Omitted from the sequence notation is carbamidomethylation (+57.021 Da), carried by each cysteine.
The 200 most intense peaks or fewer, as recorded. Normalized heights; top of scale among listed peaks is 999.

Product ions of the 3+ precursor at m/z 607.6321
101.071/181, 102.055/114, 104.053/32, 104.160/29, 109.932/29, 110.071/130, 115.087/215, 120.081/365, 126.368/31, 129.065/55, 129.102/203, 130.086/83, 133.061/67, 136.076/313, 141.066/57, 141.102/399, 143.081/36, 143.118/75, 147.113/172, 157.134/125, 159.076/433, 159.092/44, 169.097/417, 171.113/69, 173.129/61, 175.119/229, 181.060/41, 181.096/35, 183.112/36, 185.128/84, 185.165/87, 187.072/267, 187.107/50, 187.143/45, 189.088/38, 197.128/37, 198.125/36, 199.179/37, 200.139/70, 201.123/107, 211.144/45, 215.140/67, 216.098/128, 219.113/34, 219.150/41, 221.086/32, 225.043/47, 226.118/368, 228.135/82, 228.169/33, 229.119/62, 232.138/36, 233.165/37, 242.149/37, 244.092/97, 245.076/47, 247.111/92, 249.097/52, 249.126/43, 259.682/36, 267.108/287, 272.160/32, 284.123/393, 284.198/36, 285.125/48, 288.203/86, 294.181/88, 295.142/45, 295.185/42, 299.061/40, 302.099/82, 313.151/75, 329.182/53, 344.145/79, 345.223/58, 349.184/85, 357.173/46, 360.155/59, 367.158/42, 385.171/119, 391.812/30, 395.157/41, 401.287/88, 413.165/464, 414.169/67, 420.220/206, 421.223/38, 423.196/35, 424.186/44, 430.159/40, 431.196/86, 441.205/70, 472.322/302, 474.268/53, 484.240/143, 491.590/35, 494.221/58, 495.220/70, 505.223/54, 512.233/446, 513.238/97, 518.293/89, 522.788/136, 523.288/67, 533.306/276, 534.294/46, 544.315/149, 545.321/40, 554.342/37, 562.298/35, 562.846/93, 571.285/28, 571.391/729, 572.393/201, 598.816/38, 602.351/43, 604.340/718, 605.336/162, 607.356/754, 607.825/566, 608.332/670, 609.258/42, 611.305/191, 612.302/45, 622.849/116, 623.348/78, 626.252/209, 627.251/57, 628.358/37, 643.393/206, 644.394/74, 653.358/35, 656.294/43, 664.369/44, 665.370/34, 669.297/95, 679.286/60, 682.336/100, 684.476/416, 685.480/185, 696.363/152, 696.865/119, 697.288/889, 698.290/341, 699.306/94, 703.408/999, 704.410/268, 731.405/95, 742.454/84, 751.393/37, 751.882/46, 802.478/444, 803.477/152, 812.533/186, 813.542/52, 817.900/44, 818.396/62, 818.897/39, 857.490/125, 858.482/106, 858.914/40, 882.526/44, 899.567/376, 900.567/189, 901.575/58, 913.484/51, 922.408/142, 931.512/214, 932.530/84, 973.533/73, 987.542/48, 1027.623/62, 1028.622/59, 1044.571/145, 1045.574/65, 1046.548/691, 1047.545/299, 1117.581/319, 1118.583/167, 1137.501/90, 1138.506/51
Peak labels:
mz,ion
175.119,y1 +R
232.138,y2 +G
345.223,y3 +L
474.268,y4 +E
731.405,y6 +EK
973.533,y8 +EI
1044.571,y9 +A
522.788,y9++
622.849,y11++ +SI
696.363,y12++ +M[Oxidation]
817.900,y14++ +DQ
187.072,b2 +DA
302.099,b3 +D
430.159,b4 +Q
664.369,y12-CH4SO++
751.393,y13-H2O++
751.882,y13-NH3++
159.076,a2
101.071,Imm-Q
102.055,Imm-E
104.053,Imm-M
523.288,y9++ iso1
623.348,y11++ iso1
696.865,y12++ iso1
818.396,y14++ iso1
818.897,y14++ iso2
1045.574,y9 iso1
Likeliest peptide: DADQM[Oxidation]SIAEIEKELGR
How sure: 90%
PTMs: oxidation on M5; Mass error: +6.7 ppm; Intensity explained: 11%; Backbone bonds with an ion: 11 of 15; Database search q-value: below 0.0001; Neutral mass: 1819.874 Da; Residues whose order the peaks leave open: D1-A2, S6-I7, E9-I10, E11-K12
Another precursor seems to contribute: HEPFDAPQSQIVALLR/3 at m/z 607.66, with b2 267.108, y2 288.203, y3 401.287, y4 472.322, y5 571.391, y6 684.476, y7 812.533, y8 899.567, b8 922.408, y9 1027.623, b10 1137.501

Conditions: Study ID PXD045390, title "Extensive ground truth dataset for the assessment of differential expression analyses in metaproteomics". The protease used was trypsin. Which instrument and fragmentation? Orbitrap Exploris 480 and HCD.